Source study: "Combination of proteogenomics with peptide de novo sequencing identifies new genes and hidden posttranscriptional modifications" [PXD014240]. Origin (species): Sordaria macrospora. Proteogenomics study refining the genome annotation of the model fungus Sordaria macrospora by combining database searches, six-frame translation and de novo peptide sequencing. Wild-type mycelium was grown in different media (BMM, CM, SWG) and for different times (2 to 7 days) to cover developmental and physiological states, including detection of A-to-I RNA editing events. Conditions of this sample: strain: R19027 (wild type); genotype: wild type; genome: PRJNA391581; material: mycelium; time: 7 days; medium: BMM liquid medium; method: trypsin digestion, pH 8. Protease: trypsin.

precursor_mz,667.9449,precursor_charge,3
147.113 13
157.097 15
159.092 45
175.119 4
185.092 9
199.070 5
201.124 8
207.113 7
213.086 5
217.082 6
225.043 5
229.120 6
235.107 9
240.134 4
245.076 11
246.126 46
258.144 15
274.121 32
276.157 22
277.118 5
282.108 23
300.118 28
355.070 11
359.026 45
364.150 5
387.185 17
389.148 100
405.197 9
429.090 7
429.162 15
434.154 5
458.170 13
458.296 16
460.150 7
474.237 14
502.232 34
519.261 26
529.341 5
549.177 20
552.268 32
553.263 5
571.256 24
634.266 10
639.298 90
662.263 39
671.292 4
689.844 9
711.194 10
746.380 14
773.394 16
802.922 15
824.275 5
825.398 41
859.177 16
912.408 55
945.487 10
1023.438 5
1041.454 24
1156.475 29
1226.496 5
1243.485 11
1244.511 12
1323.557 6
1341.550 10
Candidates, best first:
#1 C(cam)LDLC(cam)PSDESWSFEEK, probability 99%
Monoisotopic mass: 2000.8132 Da | Error: -0.2 ppm | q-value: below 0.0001 | Neutral mass: 2000.813 Da
Peak assignments: 147.11 -> y1+, 276.16 -> y2+, 405.20 -> y3+, 552.27 -> y4+, 639.30 -> y5+, 912.41 -> y7+, 1041.45 -> y8+, 1156.48 -> y9+, 274.12 -> b2+, 389.15 -> b3+, 502.23 -> b4+, 662.26 -> b5+, 258.14 -> y2-H2O+, 387.19 -> y3-H2O+, 1023.44 -> y8-H2O+, 1226.50 -> y10-NH3+, 246.13 -> a2+, 474.24 -> a4+, 634.27 -> a5+, 157.10 -> int PS-CO, 185.09 -> int PS, 199.07 -> int ES-H2O, 201.12 -> int LD-CO, 207.11 -> int SF-CO, 217.08 -> int ES, 229.12 -> int LD, 235.11 -> int SF, 245.08 -> int DE, 277.12 -> int FE, 282.11 -> int PSD-H2O, 300.12 -> int PSD, 364.15 -> int SFE, 429.16 -> int PSDE, 460.15 -> int C(cam)PSD, 159.09 -> Imm-W